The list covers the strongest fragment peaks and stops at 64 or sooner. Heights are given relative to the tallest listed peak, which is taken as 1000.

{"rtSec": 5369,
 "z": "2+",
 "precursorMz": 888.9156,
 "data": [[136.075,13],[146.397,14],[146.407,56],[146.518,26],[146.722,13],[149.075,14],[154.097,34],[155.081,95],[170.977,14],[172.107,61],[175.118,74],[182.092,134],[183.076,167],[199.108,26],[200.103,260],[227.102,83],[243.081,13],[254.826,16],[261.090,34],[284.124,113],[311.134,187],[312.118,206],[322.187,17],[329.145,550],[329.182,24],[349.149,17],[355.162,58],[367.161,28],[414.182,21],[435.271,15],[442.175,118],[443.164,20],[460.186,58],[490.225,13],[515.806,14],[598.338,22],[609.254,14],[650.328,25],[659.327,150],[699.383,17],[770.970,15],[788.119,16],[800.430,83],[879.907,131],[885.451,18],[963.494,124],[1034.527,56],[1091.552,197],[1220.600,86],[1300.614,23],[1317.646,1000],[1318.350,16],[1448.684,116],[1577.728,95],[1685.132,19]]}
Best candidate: QAEMPEGAYTTYLFR
How sure: very strong, 99%
Other candidates: nothing close
Mods: none
Molecular formula: C80H117N19O25S
Calculated mass: 1775.8189 Da
Explained intensity: 90%
Backbone bonds with an ion: 13 of 14
Observed mass: 1775.817 Da
Residues whose order the peaks leave open: Q1-A2
Peaks accounted for: immonium Y at 136.075; a2 at 172.107; y1 at 175.118; b2-H2O at 182.092; b2-NH3 at 183.076; internal-PE-CO at 199.108; b2 at 200.103; internal-PE at 227.102; internal-EM-H2O at 243.081; internal-EM at 261.090; internal-PEG at 284.124; b3-H2O at 311.134; b3-NH3 at 312.118; y2 at 322.187; b3 at 329.145; internal-PEGA at 355.162; y3 at 435.271; b4-H2O at 442.175; b4-NH3 at 443.164; b4 at 460.186; y4 at 598.338; y11-H2O^2+ at 650.328; y11^2+ at 659.327; y5 at 699.383; y6 at 800.430; parent-H2O^2+ at 879.907; y7 at 963.494; y8 at 1034.527; y9 at 1091.552; y10 at 1220.600; y11-NH3 at 1300.614; y11 at 1317.646; y12 at 1448.684; y13 at 1577.728

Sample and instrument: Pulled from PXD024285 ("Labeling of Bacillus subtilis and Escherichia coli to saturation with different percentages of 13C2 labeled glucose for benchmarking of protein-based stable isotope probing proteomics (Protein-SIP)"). Organisms in this study: Escherichia coli and Bacillus subtilis subsp. subtilis 6051-HGW. Cell pellets lysed in SDS/DTT buffer at 95 °C, FASP tryptic digestion; 400-800 ng peptides on C18 precolumn and 50 cm PepMap C18 column, 140 min gradient, Q Exactive Plus, MS1 resolution 70,000, data-dependent MS/MS. The protease used was trypsin. Recorded with HCD fragmentation (instrument: Q Exactive Plus).